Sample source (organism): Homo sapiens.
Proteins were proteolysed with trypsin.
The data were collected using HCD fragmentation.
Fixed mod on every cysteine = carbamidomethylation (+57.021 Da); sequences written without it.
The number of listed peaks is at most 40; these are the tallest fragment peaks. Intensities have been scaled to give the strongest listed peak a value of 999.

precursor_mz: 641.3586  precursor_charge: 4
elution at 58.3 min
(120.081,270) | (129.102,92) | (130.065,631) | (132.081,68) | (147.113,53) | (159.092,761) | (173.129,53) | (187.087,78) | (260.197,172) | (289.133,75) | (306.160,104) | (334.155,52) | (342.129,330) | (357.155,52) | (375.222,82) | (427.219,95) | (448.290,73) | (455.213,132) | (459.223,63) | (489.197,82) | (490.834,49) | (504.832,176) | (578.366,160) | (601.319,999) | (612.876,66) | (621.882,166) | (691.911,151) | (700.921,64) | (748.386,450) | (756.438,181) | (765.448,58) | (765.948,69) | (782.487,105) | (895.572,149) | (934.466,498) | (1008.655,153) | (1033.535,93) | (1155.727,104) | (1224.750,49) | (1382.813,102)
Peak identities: 120.08 -> Imm-F, 129.10 -> y1-H2O, 147.11 -> y1, 159.09 -> Imm-W, 260.20 -> y2, 306.16 -> int(WF-CO), 334.16 -> int(WF), 342.13 -> int(PED), 375.22 -> y3, 448.29 -> b8²⁺, 455.21 -> int(PEDI), 459.22 -> y7-NH3²⁺, 489.20 -> int(FPED), 504.83 -> b9²⁺, 578.37 -> b10²⁺, 601.32 -> y5, 612.88 -> b11-H2O²⁺, 621.88 -> b11²⁺, 748.39 -> y6, 756.44 -> b13-H2O²⁺, 765.45 -> b13²⁺, 765.95 -> b13²⁺+i, 782.49 -> b7, 895.57 -> b8, 934.47 -> y7, 1008.66 -> b9, 1033.54 -> y8, 1155.73 -> b10, 1224.75 -> b11-H2O
Rank 1: VKGRVIEILFSWTVWFPEDIK
ID confidence: very high, 99%
Other contenders: n/a
Formula: C125H188N28O30; Theoretical neutral mass: 2561.4046 Da; Error: +0.3 ppm; Protein: ADP-ribosylation factor-binding protein GGA2 (GGA2, Q9UJY4); Neutral mass: 2561.405 Da; Order not shown by the fragments: V1-E7, W12-T13, P17-E18